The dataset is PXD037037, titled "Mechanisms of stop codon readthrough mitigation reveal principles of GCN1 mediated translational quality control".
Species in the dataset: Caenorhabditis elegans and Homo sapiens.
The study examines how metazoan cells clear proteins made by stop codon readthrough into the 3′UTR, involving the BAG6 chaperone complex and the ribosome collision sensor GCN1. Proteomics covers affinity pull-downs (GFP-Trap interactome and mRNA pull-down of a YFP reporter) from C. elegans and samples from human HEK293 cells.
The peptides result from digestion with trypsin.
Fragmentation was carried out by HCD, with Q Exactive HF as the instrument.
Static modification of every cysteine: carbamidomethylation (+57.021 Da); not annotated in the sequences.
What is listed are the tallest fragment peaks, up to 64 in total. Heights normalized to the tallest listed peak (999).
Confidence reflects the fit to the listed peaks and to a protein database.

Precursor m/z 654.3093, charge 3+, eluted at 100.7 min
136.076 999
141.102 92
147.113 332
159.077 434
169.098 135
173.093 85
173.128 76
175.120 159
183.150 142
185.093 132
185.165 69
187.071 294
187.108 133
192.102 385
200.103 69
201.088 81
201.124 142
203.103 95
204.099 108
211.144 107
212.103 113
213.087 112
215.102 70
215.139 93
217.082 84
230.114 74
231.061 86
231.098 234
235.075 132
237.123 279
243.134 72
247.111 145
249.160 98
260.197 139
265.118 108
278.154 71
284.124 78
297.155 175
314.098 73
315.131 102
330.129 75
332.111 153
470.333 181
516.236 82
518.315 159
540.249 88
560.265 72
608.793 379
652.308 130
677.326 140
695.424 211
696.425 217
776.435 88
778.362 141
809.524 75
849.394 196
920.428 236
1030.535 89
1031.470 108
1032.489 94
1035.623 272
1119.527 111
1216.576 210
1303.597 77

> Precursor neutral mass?
A neutral mass of 1959.906 Da follows from (m/z − 1.00728) × 3.

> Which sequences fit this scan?
DAQTELSPAQAATHDFMK
Certainty: confident

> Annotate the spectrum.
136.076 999 ?
141.102 92 ?
147.113 332 y1
159.077 434 a2
169.098 135 ?
173.093 85 ?
173.128 76 ?
175.120 159 ?
183.150 142 ?
185.093 132 ?
185.165 69 ?
187.071 294 b2
187.108 133 ?
192.102 385 ?
200.103 69 ?
201.088 81 ?
201.124 142 ?
203.103 95 ?
204.099 108 ?
211.144 107 ?
212.103 113 ?
213.087 112 ?
215.102 70 ?
215.139 93 ?
217.082 84 ?
230.114 74 ?
231.061 86 ?
231.098 234 ?
235.075 132 ?
237.123 279 ?
243.134 72 ?
247.111 145 ?
249.160 98 ?
260.197 139 ?
265.118 108 ?
278.154 71 y2
284.124 78 ?
297.155 175 internal-PAQ
314.098 73 ?
315.131 102 b3
330.129 75 ?
332.111 153 ?
470.333 181 ?
516.236 82 y9-NH3^2+
518.315 159 ?
540.249 88 y4
560.265 72 y10^2+
608.793 379 y11^2+
652.308 130 y12^2+
677.326 140 ?
695.424 211 ?
696.425 217 ?
776.435 88 ?
778.362 141 y6
809.524 75 ?
849.394 196 y7
920.428 236 y8
1030.535 89 ?
1031.470 108 y9-NH3
1032.489 94 ?
1035.623 272 ?
1119.527 111 y10
1216.576 210 y11
1303.597 77 ?

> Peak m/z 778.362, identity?
The peak at m/z 778.362 comes from y6, that is, the last 6 residues (THDFMK), charge 1+.

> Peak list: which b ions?
b2 and b3.

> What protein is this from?
Ubiquitin-like modifier-activating enzyme 5 (uba-5, P91430, Caenorhabditis elegans), residues 387 to 404.